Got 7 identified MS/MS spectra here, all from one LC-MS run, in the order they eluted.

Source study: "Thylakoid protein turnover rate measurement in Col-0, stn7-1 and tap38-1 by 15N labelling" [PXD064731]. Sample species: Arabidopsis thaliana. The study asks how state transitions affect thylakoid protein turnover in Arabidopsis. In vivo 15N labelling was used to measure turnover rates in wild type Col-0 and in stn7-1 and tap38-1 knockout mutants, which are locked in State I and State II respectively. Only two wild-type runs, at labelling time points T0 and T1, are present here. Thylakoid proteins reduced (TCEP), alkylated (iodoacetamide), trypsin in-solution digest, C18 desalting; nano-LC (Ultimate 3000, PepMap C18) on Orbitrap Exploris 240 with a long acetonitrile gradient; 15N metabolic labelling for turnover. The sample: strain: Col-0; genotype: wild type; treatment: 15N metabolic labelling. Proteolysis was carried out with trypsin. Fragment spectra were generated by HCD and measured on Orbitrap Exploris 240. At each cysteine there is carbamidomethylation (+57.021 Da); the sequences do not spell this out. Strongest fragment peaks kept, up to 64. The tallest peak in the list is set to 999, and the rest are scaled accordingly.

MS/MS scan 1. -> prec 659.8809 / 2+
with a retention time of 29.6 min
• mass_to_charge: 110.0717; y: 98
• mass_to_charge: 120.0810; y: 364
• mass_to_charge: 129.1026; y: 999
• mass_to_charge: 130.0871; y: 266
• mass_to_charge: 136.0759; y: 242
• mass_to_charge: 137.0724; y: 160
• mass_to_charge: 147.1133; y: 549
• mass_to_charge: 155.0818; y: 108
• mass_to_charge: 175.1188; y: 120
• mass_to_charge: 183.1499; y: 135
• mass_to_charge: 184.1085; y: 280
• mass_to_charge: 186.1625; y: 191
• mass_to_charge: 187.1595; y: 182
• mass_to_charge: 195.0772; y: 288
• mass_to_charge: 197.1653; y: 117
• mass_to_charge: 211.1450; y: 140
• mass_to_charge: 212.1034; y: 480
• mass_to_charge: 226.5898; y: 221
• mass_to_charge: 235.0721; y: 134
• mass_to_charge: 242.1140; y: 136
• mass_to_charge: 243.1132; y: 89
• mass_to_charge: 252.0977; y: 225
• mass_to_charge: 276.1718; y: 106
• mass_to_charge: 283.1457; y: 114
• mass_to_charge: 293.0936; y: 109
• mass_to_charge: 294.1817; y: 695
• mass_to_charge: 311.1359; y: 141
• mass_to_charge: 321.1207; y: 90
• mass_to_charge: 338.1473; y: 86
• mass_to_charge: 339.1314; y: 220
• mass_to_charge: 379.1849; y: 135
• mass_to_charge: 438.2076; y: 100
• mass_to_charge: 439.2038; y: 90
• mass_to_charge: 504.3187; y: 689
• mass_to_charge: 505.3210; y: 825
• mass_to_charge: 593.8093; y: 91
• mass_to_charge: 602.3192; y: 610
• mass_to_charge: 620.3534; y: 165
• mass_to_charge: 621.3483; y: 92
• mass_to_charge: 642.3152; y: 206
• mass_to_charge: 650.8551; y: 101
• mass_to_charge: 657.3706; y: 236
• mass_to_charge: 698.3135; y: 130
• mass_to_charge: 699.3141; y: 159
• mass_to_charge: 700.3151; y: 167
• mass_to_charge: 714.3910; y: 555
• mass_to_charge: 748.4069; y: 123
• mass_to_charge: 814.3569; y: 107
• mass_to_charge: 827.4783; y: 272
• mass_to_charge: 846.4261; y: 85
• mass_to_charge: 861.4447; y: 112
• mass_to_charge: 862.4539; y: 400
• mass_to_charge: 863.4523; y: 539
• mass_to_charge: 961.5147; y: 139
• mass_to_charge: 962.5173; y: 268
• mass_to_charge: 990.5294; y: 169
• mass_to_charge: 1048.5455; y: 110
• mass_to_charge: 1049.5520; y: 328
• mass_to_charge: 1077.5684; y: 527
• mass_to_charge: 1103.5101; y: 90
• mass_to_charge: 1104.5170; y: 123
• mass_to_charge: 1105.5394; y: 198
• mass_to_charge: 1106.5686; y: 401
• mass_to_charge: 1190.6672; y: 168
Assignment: KLSYLGPGGLTGR
Confidence: 0.90
Lower-ranked matches: none in contention
Elemental formula: C59H99N17O17; Bond coverage: 7 of 12; Observed mass: 1317.747 Da; Stretches of unproven order: P7-G12
Annotation: 714.3910 is y8, 1077.5684 is y11, 827.4783 is y9, 136.0759 is immonium Y, 657.3706 is y7, 990.5294 is y10, 1190.6672 is y12, 175.1188 is y1

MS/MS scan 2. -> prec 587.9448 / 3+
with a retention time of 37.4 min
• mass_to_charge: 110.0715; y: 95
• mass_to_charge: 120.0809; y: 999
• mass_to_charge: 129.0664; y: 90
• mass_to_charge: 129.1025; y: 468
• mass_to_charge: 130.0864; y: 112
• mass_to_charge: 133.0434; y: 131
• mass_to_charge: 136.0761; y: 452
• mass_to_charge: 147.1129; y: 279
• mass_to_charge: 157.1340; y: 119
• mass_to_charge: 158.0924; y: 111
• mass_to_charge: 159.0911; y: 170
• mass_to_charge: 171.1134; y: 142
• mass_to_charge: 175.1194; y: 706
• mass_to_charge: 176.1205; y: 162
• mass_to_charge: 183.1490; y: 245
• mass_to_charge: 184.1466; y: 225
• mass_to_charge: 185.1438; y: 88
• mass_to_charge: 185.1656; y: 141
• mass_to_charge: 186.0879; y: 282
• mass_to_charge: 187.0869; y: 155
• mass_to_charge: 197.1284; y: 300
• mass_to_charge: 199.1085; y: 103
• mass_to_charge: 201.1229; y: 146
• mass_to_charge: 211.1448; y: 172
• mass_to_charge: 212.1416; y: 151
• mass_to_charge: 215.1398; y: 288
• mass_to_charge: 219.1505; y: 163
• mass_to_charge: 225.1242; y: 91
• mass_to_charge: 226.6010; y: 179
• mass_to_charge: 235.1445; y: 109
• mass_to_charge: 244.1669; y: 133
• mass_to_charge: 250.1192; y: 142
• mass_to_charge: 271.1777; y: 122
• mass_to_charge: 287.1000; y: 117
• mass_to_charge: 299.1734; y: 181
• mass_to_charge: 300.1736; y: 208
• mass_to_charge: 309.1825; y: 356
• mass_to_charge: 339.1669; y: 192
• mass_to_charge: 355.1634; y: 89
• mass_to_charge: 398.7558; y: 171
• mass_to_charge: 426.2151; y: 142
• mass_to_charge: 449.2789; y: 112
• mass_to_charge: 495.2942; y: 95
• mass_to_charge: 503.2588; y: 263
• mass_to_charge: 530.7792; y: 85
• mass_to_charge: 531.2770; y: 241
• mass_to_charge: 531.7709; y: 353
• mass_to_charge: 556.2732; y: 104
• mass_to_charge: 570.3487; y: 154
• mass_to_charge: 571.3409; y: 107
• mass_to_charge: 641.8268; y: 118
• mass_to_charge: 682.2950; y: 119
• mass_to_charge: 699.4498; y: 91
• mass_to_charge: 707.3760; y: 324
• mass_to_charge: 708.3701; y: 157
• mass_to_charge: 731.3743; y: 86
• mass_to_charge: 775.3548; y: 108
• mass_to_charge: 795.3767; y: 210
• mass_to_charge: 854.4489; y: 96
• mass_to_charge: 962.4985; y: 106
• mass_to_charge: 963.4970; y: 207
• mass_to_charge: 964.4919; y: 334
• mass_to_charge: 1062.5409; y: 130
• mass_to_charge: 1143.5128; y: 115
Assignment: ELNYVECFPDGYKK
Confidence: 0.90
Lower-ranked matches: none in contention
Elemental formula: C80H116N18O25S; Bond coverage: 5 of 13; Observed mass: 1760.813 Da; Stretches of unproven order: E1-V5, E6-C7, P9-D10, G11-K13
Annotation: 120.0809 is immonium F, 129.1025 is y1-H2O, 136.0761 is immonium Y, 707.3760 is y6, 215.1398 is a2, 147.1129 is y1, 339.1669 is b3-H2O, 133.0434 is immonium C(cam), 1143.5128 is y9, 130.0864 is y1-NH3, 854.4489 is y7, 495.2942 is y4, 225.1242 is b2-H2O

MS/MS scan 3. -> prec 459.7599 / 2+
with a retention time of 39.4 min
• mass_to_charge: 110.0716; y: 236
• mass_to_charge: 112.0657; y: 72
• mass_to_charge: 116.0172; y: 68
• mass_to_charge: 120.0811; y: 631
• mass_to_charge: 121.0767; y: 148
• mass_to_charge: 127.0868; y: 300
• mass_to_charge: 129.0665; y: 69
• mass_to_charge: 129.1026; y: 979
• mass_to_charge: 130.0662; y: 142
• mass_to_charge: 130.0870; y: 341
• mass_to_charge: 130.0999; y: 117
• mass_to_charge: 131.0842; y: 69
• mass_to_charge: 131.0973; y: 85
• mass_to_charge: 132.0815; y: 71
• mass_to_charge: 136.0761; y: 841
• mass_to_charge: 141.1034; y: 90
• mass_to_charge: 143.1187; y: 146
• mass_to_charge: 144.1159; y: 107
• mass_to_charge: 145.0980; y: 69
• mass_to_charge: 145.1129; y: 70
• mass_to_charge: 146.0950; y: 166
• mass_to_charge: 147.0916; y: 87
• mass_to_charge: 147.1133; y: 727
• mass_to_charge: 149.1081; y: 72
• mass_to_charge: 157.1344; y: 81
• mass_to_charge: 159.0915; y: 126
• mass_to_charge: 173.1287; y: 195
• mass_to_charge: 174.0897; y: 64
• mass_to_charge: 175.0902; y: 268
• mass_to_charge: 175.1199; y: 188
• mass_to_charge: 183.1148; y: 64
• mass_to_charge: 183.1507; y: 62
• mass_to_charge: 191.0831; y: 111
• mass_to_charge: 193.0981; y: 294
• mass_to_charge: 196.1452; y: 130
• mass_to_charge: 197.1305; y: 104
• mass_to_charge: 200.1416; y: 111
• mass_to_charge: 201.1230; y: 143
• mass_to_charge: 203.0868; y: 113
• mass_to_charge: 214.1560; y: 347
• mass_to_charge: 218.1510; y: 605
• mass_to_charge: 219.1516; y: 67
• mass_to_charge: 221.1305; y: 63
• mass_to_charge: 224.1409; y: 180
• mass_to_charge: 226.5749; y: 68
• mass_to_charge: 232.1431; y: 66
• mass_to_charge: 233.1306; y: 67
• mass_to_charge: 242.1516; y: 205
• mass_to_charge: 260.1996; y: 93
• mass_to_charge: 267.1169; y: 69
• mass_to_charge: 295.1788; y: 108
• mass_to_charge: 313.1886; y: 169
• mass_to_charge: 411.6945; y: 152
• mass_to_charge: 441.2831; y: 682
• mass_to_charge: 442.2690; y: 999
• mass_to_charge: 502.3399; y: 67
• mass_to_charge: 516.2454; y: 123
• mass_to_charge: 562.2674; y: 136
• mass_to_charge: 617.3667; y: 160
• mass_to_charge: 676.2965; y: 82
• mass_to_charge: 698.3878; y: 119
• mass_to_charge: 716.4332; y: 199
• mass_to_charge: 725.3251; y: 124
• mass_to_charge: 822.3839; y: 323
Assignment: AMVDILTR
Confidence: 0.90
Lower-ranked matches: none in contention
Elemental formula: C39H71N11O12S; Bond coverage: 4 of 7; Observed mass: 917.505 Da; Stretches of unproven order: A1-M2, I5-T7
Annotation: 175.0902 is a2, 716.4332 is y6, 175.1199 is y1, 617.3667 is y5, 203.0868 is b2, 502.3399 is y4

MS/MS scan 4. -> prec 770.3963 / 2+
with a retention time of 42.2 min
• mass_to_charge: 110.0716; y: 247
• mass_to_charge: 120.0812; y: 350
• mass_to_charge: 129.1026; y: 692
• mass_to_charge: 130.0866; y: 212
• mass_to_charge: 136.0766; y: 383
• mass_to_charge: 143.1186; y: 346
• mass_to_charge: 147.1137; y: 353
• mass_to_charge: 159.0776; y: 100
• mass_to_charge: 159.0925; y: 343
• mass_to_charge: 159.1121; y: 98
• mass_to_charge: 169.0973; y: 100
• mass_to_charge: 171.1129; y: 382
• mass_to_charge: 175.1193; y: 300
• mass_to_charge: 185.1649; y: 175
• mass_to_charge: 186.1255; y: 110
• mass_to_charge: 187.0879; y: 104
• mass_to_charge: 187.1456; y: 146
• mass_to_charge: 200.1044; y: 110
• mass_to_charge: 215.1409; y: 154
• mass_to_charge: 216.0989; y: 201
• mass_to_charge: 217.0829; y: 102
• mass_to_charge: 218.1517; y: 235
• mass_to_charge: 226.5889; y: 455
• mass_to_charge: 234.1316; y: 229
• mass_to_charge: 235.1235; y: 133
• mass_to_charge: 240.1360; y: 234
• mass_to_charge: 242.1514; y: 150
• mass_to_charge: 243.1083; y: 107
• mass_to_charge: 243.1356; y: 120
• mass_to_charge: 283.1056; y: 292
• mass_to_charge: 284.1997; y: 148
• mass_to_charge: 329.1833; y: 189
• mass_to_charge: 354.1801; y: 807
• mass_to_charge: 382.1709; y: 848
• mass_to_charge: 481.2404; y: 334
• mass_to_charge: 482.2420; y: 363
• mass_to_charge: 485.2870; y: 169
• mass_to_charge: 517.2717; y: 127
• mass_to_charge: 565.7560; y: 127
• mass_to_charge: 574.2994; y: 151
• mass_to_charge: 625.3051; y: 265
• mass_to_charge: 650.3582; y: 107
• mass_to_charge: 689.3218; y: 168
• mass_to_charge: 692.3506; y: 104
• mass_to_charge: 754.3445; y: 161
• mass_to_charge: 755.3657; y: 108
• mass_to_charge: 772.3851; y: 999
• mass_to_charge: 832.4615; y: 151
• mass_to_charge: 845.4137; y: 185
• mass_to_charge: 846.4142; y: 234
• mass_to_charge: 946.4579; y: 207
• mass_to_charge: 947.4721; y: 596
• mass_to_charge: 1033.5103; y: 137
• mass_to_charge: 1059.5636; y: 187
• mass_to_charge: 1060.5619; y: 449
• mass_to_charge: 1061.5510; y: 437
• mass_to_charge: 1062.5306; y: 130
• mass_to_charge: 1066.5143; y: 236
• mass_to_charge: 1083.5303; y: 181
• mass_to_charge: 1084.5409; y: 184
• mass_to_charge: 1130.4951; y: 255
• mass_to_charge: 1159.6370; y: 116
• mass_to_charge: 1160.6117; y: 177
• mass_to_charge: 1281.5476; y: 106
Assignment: (-17.03)-QGGGVVITGVDGGGNAAK
Confidence: 0.99
Lower-ranked matches: none in contention
Elemental formula: C64H106N20O24; Bond coverage: 10 of 17; Observed mass: 1538.778 Da; Stretches of unproven order: Q1-G4, G9-V10, G13-A16
Annotation: 382.1709 is b5, 354.1801 is a5, 129.1026 is y1-H2O, 147.1137 is y1, 481.2404 is b6, 283.1056 is b4, 218.1517 is y2, 130.0866 is y1-NH3, 946.4579 is y11, 1059.5636 is y12, 845.4137 is y10, 689.3218 is y8, 574.2994 is y7, 1062.5306 is b13-H2O, 517.2717 is y6, 243.1083 is internal GNA

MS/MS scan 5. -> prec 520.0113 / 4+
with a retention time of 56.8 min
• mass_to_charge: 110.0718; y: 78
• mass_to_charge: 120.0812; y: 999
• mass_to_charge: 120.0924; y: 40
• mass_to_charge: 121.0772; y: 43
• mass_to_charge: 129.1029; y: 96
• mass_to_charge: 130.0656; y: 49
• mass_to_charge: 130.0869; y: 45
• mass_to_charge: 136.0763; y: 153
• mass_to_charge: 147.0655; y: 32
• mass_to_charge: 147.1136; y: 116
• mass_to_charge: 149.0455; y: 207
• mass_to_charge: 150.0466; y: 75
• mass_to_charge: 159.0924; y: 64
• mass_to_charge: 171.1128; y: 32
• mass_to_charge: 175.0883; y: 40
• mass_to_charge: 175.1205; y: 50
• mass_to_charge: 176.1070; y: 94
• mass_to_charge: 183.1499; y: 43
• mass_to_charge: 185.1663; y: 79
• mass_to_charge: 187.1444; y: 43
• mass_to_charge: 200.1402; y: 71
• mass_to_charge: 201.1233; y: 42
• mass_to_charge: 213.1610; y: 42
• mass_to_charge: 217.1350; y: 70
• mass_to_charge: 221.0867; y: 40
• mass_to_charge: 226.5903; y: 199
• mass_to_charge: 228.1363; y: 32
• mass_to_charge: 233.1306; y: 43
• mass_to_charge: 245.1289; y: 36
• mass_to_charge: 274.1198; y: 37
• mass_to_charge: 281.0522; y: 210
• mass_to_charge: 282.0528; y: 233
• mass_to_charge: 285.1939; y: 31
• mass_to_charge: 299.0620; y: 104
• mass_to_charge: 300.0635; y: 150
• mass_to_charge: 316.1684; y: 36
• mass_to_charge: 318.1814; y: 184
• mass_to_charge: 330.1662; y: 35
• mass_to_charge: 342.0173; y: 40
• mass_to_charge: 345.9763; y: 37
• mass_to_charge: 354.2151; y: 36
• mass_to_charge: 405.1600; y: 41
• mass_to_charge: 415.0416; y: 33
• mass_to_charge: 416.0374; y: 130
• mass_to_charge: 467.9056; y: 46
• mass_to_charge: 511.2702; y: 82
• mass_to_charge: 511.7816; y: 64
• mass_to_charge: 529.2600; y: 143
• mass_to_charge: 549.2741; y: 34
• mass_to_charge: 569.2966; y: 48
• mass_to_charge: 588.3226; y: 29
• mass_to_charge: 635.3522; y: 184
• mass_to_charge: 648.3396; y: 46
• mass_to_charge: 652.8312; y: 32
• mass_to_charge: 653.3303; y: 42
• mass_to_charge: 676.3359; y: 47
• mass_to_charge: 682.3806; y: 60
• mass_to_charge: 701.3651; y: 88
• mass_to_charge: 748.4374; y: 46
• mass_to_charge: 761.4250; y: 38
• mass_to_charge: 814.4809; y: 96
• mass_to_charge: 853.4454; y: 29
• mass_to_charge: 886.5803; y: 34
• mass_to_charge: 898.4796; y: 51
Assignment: KGVDEFPFCVHLVSWEK
Confidence: 0.99
Lower-ranked matches: none in contention
Elemental formula: C97H141N23O26S; Bond coverage: 9 of 16; Observed mass: 2076.016 Da; Stretches of unproven order: K1-V3, D4-E5, F8-V10, S14-E16
Annotation: 120.0812 is immonium F, 529.2600 is b5, 147.1136 is y1, 129.1029 is y1-H2O, 701.3651 is y11^2+, 110.0718 is immonium H, 159.0924 is immonium W, 898.4796 is y7, 676.3359 is b6, 648.3396 is y5, 467.9056 is y11^3+, 130.0869 is y1-NH3, 653.3303 is y10^2+ M+1, 405.1600 is internal PFC, 761.4250 is y6, 549.2741 is y4, 652.8312 is y10^2+, 285.1939 is b3

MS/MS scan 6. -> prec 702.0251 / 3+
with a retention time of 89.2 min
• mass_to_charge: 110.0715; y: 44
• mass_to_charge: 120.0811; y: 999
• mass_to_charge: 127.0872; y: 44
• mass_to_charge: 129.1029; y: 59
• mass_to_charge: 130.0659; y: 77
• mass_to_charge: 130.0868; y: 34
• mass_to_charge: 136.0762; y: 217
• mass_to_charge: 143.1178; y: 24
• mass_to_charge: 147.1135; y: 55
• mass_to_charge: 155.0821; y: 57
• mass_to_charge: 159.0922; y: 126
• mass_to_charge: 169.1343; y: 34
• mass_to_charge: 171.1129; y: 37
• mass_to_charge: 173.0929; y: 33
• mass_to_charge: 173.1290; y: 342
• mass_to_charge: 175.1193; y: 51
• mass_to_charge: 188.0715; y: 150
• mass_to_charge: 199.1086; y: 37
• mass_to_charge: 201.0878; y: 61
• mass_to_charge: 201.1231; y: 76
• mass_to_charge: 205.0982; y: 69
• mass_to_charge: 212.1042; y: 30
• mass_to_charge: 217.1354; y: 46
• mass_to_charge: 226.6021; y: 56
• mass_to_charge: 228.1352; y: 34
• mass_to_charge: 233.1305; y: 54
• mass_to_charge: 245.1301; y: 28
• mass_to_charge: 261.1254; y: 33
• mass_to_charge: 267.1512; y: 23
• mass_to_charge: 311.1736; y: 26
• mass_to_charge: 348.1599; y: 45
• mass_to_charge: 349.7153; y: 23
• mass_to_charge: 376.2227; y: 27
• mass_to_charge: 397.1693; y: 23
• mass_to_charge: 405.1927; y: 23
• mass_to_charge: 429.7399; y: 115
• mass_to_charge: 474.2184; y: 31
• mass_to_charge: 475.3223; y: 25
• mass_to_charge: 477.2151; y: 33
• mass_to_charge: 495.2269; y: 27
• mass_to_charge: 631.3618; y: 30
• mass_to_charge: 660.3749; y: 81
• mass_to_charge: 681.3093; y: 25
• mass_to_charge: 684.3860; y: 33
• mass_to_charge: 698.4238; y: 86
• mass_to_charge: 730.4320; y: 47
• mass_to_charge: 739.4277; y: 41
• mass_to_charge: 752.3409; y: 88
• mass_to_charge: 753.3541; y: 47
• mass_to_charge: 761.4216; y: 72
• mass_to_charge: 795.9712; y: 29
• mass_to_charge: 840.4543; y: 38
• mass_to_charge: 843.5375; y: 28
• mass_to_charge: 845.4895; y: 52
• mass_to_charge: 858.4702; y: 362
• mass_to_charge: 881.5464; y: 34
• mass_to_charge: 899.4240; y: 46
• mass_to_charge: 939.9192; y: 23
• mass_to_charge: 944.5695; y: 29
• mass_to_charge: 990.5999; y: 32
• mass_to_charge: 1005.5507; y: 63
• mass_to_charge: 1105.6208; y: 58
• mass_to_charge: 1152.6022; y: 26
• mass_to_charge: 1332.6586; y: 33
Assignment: SIPYSFWAFFPTGNLTGAK
Confidence: 0.90
Lower-ranked matches: none in contention
Elemental formula: C103H142N22O26; Bond coverage: 8 of 18; Observed mass: 2103.053 Da; Stretches of unproven order: S1-I2, P3-A8, G13-L15, T16-A18
Annotation: 120.0811 is immonium F, 858.4702 is y9, 173.1290 is a2, 136.0762 is immonium Y, 159.0922 is immonium W, 429.7399 is y9^2+, 752.3409 is internal PYSFWA, 660.3749 is y7, 201.1231 is b2, 761.4216 is y8, 1005.5507 is y10, 129.1029 is y1-H2O, 147.1135 is y1, 233.1305 is internal PY-CO, 217.1354 is internal FP-CO, 348.1599 is internal PYS, 840.4543 is y9-H2O, 199.1086 is internal PT, 171.1129 is internal PT-CO, 228.1352 is internal NL, 130.0868 is y1-NH3, 261.1254 is internal PY, 245.1301 is internal FP, 376.2227 is y4, 495.2269 is internal PYSF, 1152.6022 is y11, 681.3093 is internal PYSFW, 405.1927 is internal FWA

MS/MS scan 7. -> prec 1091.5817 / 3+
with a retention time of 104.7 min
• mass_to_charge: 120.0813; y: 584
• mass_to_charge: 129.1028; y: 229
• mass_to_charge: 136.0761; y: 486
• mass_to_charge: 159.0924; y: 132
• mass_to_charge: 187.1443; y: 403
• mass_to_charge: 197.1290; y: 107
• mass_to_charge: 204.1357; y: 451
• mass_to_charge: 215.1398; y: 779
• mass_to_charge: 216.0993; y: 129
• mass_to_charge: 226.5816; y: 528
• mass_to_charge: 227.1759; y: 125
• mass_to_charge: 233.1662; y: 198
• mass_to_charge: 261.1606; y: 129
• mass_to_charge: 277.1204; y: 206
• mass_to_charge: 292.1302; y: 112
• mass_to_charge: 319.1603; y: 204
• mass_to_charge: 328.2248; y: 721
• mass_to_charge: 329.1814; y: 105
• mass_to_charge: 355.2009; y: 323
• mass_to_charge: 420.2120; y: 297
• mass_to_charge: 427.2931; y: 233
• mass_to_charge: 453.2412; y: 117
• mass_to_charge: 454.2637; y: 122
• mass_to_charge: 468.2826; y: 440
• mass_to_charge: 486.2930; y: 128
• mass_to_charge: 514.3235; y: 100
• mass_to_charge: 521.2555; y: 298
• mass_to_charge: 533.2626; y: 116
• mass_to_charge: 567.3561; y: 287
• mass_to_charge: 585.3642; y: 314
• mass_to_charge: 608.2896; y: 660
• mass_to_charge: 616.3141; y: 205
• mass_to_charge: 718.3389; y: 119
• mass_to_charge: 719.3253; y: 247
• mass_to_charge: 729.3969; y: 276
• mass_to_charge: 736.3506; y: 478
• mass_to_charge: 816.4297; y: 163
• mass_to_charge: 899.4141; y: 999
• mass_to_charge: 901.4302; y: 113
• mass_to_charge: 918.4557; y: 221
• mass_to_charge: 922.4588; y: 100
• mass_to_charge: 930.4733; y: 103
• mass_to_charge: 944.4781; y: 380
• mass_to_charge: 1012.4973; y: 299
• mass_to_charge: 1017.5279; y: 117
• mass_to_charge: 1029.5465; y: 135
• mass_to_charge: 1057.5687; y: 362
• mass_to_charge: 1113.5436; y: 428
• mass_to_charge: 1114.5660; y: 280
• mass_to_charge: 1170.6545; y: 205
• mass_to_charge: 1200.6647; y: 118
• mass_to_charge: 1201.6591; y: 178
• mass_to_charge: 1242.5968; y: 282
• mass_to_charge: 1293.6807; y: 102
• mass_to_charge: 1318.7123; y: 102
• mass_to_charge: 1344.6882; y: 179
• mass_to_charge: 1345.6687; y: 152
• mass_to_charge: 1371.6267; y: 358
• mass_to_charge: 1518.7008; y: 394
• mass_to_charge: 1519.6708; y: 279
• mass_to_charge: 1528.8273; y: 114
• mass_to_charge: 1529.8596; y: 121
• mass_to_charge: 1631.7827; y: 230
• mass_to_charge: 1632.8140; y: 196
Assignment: TLLVSAPGLGQYISGAILFEETLYQSTTDGK
Confidence: 0.99
Lower-ranked matches: none in contention
Elemental formula: C148H234N34O49; Bond coverage: 20 of 30; Observed mass: 3271.723 Da; Stretches of unproven order: T1-L2, P7-Y12, I13-A16, G30-K31
Annotation: 899.4141 is y8, 215.1398 is b2, 328.2248 is b3, 608.2896 is y6, 120.0813 is immonium F, 136.0761 is immonium Y, 736.3506 is y7, 204.1357 is y2, 1113.5436 is y10, 187.1443 is a2, 1518.7008 is y13, 1371.6267 is y12, 355.2009 is internal VSAP, 585.3642 is b6, 1012.4973 is y9, 521.2555 is y5, 420.2120 is y4, 567.3561 is b6-H2O, 1242.5968 is y11, 719.3253 is y7-NH3, 427.2931 is b4, 1631.7827 is y14, 129.1028 is y1-H2O, 277.1204 is internal FE, 616.3141 is internal PGLGQY, 319.1603 is y3, 233.1662 is internal LF-CO, 1344.6882 is y25^2+, 261.1606 is internal LF, 216.0993 is internal QS, 227.1759 is internal LL, 718.3389 is y7-H2O, 1200.6647 is b12, 1528.8273 is b16, 292.1302 is internal QY, 197.1290 is b2-H2O, 329.1814 is internal ISGA, 514.3235 is b5